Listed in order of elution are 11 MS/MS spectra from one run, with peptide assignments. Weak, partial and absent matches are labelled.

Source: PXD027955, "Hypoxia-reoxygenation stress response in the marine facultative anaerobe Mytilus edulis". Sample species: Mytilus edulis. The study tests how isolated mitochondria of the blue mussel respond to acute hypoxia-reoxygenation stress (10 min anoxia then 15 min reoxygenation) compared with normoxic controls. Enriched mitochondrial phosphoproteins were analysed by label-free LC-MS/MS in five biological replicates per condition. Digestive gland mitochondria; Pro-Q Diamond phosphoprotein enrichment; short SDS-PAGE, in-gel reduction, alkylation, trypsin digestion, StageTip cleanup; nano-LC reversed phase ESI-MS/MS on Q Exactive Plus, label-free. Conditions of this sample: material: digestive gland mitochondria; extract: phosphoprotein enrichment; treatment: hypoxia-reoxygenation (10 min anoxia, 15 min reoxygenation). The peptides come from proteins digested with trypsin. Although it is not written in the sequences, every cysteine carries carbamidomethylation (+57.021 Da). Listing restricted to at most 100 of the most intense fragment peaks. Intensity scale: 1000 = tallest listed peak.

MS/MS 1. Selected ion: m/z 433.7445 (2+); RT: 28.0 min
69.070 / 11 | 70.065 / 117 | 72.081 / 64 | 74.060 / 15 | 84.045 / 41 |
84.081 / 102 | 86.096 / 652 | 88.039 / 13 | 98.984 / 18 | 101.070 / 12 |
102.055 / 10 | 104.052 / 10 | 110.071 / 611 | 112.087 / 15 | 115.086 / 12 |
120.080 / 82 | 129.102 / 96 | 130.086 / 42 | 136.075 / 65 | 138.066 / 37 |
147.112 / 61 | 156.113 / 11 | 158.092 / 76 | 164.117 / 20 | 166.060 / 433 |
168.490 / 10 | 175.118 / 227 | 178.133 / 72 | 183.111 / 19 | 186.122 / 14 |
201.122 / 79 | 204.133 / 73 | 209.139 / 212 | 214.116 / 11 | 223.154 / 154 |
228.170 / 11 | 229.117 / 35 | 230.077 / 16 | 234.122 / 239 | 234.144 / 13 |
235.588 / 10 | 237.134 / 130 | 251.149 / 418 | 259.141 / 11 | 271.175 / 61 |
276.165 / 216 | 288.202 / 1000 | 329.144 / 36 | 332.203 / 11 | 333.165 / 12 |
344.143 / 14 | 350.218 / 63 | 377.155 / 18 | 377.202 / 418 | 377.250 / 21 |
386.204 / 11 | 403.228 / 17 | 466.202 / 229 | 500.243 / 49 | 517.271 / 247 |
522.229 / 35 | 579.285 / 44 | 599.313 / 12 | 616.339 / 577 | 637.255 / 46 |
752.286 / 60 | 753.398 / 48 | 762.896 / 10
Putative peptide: IHVNDLR
Assignment confidence: confident, 99%
Modified residues: none
Cleavages seen: 6 of 6
Peak annotations:
y1	175.118
y2	288.202
y3	403.228
y4	517.271
y4 2+	259.141
y5	616.339
y6	753.398
y6 2+	377.202
b2	251.149
b3	350.218
b5	579.285
y1-NH3	158.092
y2-NH3	271.175
y3-NH3	386.204
y4-NH3	500.243
y5-NH3	599.313
b3-H2O	332.203
a2	223.154
int(VN-CO)	186.122
int(DL-CO)	201.122
int(HV-CO)	209.139
int(VN)	214.116
int(DL)	229.117
int(ND)	230.077
int(HV)	237.134
int(VND)	329.144
int(HVND)	466.202
imm. V	72.081
imm. L/I	86.096
imm. D	88.039
imm. H	110.071
imm. R-NH3	112.087

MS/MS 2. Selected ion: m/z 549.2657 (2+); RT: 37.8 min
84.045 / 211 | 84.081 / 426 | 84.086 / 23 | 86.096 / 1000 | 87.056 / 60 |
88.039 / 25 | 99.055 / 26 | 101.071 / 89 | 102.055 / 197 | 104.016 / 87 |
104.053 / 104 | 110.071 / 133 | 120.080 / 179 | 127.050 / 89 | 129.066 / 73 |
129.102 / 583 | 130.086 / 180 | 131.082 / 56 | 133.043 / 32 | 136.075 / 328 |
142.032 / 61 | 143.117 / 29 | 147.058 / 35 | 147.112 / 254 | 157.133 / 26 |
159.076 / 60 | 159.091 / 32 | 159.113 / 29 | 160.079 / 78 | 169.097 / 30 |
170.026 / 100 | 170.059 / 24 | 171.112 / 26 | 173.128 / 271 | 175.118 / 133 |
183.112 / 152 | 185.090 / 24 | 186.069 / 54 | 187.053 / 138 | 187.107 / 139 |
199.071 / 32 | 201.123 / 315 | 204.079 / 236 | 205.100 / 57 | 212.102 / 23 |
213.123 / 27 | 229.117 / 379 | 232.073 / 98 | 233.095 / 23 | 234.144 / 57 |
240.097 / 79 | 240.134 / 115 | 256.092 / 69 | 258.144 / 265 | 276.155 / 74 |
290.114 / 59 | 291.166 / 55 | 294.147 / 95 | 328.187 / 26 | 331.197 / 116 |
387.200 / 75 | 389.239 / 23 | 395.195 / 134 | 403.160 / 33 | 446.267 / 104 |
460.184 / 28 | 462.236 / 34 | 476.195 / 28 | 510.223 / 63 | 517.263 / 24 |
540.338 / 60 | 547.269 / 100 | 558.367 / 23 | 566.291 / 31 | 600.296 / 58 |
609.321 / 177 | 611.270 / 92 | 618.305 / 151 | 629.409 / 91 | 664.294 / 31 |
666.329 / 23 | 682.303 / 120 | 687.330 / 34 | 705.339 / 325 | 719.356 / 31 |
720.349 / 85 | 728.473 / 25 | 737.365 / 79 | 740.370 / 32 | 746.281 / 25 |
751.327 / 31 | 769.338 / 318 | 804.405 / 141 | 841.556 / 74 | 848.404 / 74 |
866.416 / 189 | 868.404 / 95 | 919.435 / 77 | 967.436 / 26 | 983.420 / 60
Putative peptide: LDVSATDTM[+15.9949]K via the M+1 peak
Assignment confidence: confident, 99%
Modified residues: oxidation on M9
Cleavages seen: 9 of 9
Protein's organism: Mytilus edulis
Peak annotations:
y1	147.112
y2	294.147
y3	395.195
y4	510.223
y5	611.270
y6	682.303
y7	769.338
y8	868.404
y9	983.420
b2	229.117
b3	328.187
y1-H2O	129.102
y1-NH3	130.086
y3-CH4SO	331.197
y5-CH4SO	547.269
y6-CH4SO	618.305
y6-H2O	664.294
y7-CH4SO	705.339
y7-H2O	751.327
y8-CH4SO	804.405
y9-CH4SO	919.435
a2	201.123
int(VSA-H2O)	240.134
int(VSA)	258.144
imm. K-NH3	84.081
imm. L/I	86.096
imm. D	88.039
imm. M	104.053

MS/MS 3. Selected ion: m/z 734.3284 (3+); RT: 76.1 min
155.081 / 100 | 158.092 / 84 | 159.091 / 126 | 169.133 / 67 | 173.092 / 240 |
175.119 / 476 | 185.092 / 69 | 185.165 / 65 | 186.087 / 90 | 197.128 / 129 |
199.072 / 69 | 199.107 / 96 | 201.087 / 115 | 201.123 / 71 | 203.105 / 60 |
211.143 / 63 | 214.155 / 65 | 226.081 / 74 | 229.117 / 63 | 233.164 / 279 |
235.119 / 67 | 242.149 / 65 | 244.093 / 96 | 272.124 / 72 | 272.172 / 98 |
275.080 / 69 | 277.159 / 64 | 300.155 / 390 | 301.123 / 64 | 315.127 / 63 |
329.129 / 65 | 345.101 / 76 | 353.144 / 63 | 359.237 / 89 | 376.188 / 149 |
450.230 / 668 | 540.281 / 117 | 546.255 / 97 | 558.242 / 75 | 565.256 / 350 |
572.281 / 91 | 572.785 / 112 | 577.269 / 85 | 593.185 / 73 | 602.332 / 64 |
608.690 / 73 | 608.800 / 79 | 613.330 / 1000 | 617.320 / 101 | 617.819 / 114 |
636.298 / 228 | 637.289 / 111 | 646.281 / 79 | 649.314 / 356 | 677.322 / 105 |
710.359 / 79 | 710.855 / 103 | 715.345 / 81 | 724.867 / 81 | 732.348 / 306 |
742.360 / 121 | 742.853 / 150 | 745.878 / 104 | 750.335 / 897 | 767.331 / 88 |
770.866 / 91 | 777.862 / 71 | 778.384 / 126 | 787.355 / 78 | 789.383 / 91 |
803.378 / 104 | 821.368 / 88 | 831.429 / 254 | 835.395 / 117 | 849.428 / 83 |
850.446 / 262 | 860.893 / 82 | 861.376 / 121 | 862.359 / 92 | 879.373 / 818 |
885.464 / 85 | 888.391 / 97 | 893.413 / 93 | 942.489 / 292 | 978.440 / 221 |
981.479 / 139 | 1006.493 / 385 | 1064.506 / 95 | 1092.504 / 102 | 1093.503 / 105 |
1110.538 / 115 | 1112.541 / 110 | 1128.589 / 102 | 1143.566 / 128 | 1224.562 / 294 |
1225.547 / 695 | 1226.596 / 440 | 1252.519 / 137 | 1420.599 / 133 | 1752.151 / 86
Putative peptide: EATNDDAWGPHGSLM[+15.9949]NEIAR via the M+1 peak
Assignment confidence: likely, 80%
Other contenders: EATN[+0.9840]DDAWGPHGSLM[+15.9949]NEIAR - unlikely, 5%
Protein's organism: Mytilus edulis
Peak annotations (first sequence):
y1	175.119
y3	359.237
y5	602.332
y9	1006.493
y10	1143.566
y10 2+	572.281
y12 2+	649.314
y13 2+	742.360
y15 2+	835.395
b2	201.087
y1-NH3	158.092
y6-NH3	732.348
y10-CH4SO 2+	540.281
y12-CH4SO 2+	617.320
y13-CH4SO 2+	710.359
a2	173.092
imm. W	159.091
y10 2+ iso1	572.785
y12-CH4SO 2+ iso1	617.819
y13-CH4SO 2+ iso1	710.855

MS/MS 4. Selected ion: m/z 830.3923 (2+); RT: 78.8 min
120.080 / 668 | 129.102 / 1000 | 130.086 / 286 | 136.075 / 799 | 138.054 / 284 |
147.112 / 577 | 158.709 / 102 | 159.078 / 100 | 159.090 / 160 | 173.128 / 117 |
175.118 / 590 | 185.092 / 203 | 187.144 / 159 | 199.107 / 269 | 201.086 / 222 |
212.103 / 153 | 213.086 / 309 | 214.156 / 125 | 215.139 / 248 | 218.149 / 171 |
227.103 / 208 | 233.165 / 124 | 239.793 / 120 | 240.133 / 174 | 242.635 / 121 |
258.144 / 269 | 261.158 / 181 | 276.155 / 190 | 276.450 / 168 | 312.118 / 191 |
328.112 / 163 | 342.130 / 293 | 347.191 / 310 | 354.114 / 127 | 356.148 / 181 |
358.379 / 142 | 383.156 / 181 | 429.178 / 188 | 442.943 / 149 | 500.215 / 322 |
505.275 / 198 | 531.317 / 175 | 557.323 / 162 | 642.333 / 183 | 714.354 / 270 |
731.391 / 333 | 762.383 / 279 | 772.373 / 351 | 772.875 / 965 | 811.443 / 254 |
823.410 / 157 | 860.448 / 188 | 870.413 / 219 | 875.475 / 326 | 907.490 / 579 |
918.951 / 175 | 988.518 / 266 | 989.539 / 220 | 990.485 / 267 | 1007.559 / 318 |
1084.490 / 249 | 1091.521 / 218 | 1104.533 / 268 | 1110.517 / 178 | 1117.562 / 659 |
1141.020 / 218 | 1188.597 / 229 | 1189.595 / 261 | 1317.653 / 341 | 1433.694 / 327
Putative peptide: DPEEAEKEAEAIAEK via the M+1 peak
Assignment confidence: confident, 99%
Modified residues: none
Cleavages seen: 13 of 14
Protein's organism: Mytilus edulis
Peak annotations:
y1	147.112
y2	276.155
y3	347.191
y5	531.317
y7	731.391
y8	860.448
y9	988.518
y10	1117.562
y11	1188.597
y12	1317.653
y14 2+	772.373
b2	213.086
b3	342.130
b9 2+	500.215
y1-H2O	129.102
y1-NH3	130.086
y2-H2O	258.144
y6-H2O	642.333
y7-NH3	714.354
a2	185.092
y14 2+ iso1	772.875
y11 iso1	1189.595

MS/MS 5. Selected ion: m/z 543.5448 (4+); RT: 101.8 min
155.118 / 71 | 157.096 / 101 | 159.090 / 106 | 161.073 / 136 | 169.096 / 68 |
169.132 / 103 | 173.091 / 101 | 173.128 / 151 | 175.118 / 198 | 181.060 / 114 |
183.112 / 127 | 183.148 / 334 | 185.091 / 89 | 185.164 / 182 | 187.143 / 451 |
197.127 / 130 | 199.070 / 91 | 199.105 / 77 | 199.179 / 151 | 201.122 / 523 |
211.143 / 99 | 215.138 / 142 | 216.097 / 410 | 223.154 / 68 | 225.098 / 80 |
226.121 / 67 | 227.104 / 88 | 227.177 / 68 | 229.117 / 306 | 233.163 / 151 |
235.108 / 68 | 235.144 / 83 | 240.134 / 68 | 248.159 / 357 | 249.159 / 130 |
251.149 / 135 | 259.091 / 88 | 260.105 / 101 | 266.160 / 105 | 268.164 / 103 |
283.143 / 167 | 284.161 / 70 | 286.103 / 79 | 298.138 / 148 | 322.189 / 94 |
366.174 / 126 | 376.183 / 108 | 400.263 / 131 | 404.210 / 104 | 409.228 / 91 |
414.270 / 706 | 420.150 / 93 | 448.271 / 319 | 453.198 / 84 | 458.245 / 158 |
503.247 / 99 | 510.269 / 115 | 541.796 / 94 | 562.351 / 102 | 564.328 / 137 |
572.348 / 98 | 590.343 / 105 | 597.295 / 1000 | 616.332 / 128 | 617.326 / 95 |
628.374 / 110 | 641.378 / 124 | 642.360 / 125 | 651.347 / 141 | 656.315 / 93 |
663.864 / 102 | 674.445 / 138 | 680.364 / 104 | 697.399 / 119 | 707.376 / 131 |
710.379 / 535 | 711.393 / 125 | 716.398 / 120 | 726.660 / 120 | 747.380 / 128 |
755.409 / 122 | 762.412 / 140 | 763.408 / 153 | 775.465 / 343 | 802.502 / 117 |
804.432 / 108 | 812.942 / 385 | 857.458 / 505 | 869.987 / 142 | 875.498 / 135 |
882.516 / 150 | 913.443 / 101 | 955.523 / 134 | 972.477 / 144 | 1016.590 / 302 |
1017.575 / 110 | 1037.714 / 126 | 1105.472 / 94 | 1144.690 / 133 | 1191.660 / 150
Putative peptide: AGMATIVDEHKNLDLLSLTK via the M+2 peak
Assignment confidence: probable, 90%
Modified residues: none
Cleavages seen: 9 of 19
Protein's organism: Mytilus edulis
Peak annotations:
y2	248.159
y4	448.271
y6	674.445
y9	1016.590
y10	1144.690
y11 2+	641.378
y13 2+	763.408
y14 2+	812.942
y17 2+	955.523
b3	260.105
y10-NH3 2+	564.328
y14-NH3 2+	804.432

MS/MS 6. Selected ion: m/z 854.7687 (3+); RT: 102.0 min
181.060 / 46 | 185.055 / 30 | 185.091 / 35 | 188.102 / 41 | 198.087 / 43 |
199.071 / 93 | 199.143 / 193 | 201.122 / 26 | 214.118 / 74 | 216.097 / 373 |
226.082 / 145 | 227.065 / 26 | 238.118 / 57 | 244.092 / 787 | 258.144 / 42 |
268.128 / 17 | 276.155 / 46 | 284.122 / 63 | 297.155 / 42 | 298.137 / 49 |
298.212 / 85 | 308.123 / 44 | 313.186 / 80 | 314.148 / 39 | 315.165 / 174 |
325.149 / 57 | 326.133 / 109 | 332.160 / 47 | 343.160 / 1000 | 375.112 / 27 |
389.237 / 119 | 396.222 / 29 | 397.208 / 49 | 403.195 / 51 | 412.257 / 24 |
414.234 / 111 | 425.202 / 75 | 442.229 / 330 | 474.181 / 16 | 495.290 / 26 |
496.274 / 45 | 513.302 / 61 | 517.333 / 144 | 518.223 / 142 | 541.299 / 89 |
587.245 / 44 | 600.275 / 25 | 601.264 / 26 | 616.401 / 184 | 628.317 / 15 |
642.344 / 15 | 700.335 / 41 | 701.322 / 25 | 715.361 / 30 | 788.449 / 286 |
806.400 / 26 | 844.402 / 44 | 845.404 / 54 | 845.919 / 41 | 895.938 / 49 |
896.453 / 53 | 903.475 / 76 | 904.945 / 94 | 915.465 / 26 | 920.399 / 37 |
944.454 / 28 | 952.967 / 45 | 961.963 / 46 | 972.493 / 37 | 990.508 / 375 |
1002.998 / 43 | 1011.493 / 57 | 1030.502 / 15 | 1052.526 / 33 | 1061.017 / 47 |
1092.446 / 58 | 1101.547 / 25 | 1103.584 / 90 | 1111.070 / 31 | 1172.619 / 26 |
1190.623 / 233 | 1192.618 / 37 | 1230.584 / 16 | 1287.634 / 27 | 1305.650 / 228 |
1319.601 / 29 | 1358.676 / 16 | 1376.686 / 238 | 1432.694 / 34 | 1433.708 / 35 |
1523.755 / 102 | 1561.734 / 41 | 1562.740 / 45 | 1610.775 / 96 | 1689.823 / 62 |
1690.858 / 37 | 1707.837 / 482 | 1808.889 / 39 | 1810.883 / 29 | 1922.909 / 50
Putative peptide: NEVVVVNTPSFADSISDGDVKLEK
Assignment confidence: confident, 99%
Modified residues: none
Cleavages seen: 20 of 23
Protein's organism: Mytilus edulis
Peak annotations:
y2	276.155
y3	389.237
y4	517.333
y5	616.401
y7	788.449
y8	903.475
y9	990.508
y10	1103.584
y11	1190.623
y12	1305.650
y13	1376.686
y14	1523.755
y15	1610.775
y16	1707.837
y17	1808.889
y17 2+	904.945
y18 2+	961.963
y19 2+	1011.493
b2	244.092
b3	343.160
b4	442.229
b5	541.299
y2-H2O	258.144
y9-H2O	972.493
y11-H2O	1172.619
y12-H2O	1287.634
y13-H2O	1358.676
y16-H2O	1689.823
y17-H2O 2+	895.938
y18-H2O 2+	952.967
y20-NH3 2+	1052.526
b2-H2O	226.082
b2-NH3	227.065
b3-H2O	325.149
b3-NH3	326.133
b4-NH3	425.202
a2	216.097
a3	315.165
a4	414.234
a5	513.302
int(PS)	185.091
int(VV)	199.143
int(SI)	201.122
int(VN)	214.118
int(VVV)	298.212
int(VVN)	313.186
int(PSF-H2O)	314.148
int(PSF)	332.160
int(SDGD)	375.112
int(PSFA)	403.195
int(VVVN)	412.257
int(PSFAD)	518.223

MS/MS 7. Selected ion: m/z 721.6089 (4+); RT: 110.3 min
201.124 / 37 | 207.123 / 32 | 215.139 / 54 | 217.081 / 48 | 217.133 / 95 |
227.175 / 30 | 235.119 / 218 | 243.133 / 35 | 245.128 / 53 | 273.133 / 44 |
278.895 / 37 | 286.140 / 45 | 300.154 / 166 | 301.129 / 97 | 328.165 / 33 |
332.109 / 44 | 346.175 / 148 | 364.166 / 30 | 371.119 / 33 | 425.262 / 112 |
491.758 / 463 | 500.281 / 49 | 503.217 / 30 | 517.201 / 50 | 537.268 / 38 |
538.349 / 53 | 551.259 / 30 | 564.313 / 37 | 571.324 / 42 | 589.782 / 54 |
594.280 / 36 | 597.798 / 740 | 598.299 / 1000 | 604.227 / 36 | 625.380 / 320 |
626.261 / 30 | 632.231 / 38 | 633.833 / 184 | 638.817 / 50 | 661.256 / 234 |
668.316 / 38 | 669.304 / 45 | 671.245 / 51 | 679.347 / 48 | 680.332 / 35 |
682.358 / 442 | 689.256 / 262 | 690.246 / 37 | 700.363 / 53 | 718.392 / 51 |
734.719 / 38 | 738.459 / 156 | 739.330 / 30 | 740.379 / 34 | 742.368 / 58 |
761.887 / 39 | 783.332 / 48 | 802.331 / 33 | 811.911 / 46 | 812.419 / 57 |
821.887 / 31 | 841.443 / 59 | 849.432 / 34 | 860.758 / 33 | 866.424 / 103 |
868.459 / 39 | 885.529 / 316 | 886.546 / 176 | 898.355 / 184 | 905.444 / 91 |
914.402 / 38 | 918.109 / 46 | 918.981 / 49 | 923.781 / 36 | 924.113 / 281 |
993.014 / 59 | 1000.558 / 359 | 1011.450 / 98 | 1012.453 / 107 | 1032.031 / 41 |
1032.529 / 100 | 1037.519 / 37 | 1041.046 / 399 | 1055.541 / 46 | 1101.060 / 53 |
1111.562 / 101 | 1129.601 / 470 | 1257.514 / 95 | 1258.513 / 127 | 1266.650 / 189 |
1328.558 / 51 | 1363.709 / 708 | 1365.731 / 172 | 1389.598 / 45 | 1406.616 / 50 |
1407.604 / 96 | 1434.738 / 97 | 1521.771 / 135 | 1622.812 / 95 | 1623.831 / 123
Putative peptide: LGDSEYHPFTLTSAPHEDFLSLHIR via the M+1 peak
Assignment confidence: confident, 99%
Modified residues: none
Cleavages seen: 17 of 24
Protein's organism: Mytilus edulis
Peak annotations:
y3	425.262
y4	538.349
y5	625.380
y6	738.459
y7	885.529
y8	1000.558
y9	1129.601
y10	1266.650
y10 2+	633.833
y11	1363.709
y11 2+	682.358
y12	1434.738
y13	1521.771
y14	1622.812
y14 2+	811.911
y15 2+	868.459
y16 2+	918.981
y18 2+	1041.046
y22 3+	866.424
y24 3+	923.781
b3	286.140
b7	802.331
y18-H2O 2+	1032.031
y18-NH3 2+	1032.529
y19-NH3 2+	1101.060
int(PFT-H2O)	328.165
int(DSE)	332.109
int(PFT)	346.175
int(SEYH)	517.201
y14 2+ iso1	812.419
y24 3+ iso1	924.113

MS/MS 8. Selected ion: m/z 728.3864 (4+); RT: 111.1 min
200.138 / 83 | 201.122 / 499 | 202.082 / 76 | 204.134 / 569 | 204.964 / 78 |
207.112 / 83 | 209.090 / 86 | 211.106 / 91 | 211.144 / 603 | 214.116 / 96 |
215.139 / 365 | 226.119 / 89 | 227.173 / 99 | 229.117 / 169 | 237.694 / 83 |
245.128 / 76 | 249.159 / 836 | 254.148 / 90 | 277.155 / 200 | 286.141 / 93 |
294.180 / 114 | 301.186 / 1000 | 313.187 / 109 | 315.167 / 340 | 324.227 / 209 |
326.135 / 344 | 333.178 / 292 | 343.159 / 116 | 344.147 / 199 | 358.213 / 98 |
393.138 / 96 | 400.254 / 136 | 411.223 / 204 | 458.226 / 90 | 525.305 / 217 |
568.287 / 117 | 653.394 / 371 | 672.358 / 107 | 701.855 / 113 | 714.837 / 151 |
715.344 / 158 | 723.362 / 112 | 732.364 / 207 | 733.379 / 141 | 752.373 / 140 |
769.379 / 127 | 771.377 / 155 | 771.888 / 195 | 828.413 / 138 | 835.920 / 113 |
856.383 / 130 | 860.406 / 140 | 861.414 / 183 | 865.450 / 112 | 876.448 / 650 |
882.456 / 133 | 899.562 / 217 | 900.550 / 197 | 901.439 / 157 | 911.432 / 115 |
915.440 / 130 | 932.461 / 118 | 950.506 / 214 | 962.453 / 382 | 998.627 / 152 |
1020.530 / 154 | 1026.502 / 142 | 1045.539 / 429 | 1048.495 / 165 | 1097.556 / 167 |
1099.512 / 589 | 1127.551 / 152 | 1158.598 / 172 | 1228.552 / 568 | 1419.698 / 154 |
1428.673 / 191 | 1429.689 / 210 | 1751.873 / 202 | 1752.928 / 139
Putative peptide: IYNDKPLSNLPLITVEHTEWNVEGK via the M+1 peak
Assignment confidence: confident, 99%
Modified residues: none
Cleavages seen: 12 of 24
Protein's organism: Mytilus edulis
Peak annotations:
y2	204.134
y3	333.178
y6	732.364
y7	861.414
y8	962.453
y9	1099.512
y10	1228.552
y12	1428.673
y12 2+	714.837
y13 2+	771.377
y15	1751.873
y15 2+	876.448
b2	277.155
b9	1045.539
b10	1158.598
y3-H2O	315.167
y6-NH3	715.344
a2	249.159
int(VEG)	286.141
int(LPL)	324.227
int(NVE)	343.159
int(YND)	393.138
int(PLSNL)	525.305
y12 iso1	1429.689

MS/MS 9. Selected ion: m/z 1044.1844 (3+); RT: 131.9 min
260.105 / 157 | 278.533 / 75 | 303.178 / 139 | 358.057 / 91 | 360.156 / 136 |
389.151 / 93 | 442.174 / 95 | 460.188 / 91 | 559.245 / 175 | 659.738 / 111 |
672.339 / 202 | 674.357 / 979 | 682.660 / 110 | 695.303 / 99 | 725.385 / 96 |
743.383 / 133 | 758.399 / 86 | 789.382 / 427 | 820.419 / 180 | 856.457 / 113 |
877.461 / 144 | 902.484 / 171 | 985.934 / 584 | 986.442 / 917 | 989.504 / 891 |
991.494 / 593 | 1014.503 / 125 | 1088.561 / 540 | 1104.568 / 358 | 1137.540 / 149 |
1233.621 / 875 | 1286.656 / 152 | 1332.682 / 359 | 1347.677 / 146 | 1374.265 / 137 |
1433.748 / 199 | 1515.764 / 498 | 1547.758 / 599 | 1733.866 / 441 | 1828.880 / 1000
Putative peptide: MGAEAVLALMDAKPDTPACVVSLDGNQTVR via the M+1 peak
Assignment confidence: confident, 99%
Modified residues: only the fixed ones
Cleavages seen: 16 of 29
Protein's organism: Mytilus edulis
Peak annotations:
y6	674.357
y7	789.382
y8	902.484
y9	989.504
y10	1088.561
y12	1347.677
y14	1515.764
y17	1828.880
y19 2+	1014.503
y21 2+	1137.540
b3	260.105
b4	389.151
b5	460.188
b6	559.245
b7	672.339
b8	743.383
b9	856.457
b5-H2O	442.174
int(LMD)	360.156

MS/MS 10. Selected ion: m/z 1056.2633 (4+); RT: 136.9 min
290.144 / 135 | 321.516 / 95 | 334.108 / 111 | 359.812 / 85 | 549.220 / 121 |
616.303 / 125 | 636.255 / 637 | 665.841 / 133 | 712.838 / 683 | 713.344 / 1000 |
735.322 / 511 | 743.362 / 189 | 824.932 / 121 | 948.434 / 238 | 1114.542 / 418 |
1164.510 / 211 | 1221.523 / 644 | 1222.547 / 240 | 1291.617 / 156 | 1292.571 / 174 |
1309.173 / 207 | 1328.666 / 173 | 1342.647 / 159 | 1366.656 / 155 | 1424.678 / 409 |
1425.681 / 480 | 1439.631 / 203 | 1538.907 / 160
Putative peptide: LFDM[+15.9949]RDPNLLVNVFQGHSQPVTSAVFAGSENVVSGSDDR via the M+1 peak
Assignment confidence: probable, 85%
Modified residues: oxidation on M4
Cleavages seen: 12 of 38
Peak annotations:
y2	290.144
y5	549.220
y6	636.255
y7	735.322
y9	948.434
y11	1164.510
y12	1221.523
y13	1292.571
y14	1439.631
b10 2+	616.303
b11 2+	665.841
b19 2+	1114.542
b19 3+	743.362

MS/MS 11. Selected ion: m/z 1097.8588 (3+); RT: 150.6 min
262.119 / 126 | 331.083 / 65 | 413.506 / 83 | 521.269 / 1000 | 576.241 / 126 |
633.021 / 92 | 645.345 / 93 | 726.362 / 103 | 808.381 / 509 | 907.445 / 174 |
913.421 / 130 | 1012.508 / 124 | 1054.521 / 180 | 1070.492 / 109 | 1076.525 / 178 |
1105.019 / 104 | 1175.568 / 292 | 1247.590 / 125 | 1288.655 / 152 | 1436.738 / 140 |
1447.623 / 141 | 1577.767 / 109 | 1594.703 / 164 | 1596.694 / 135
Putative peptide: VPANRPTFEYLFNFFDDYFVSAEPNYK via the M+1 peak
Assignment confidence: probable, 90%
Modified residues: none
Cleavages seen: 9 of 26
Protein's organism: Mytilus edulis
Peak annotations:
y4	521.269
y7	808.381
y8	907.445
y9	1054.521
y12	1447.623
y13	1594.703
b9	1012.508
b10	1175.568
b11	1288.655
int(FN)	262.119